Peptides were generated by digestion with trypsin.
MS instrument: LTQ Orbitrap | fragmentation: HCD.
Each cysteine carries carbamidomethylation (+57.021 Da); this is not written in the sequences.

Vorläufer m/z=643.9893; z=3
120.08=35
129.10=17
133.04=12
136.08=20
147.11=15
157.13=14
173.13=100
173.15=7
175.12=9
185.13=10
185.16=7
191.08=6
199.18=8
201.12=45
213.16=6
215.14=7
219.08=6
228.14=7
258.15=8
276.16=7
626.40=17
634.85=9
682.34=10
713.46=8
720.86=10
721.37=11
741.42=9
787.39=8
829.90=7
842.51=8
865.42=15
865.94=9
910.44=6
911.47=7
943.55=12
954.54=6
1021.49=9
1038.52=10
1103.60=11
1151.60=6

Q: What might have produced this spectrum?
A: {"SLASMSTTLQEVYKDEK": "very strong, 99%"}

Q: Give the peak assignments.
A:
173.13: a2
201.12: b2
136.08: Imm-Y
129.10: y1-H2O
147.11: y1
865.42: y15(2+)
157.13: internal LA-CO
1038.52: y8
720.86: y12(2+)
185.13: internal LA
682.34: y5
1021.49: y8-NH3
258.15: y2-H2O
829.90: y14(2+)
215.14: internal TL
276.16: y2
1151.60: y9
191.08: internal SM-CO
219.08: internal SM
910.44: y7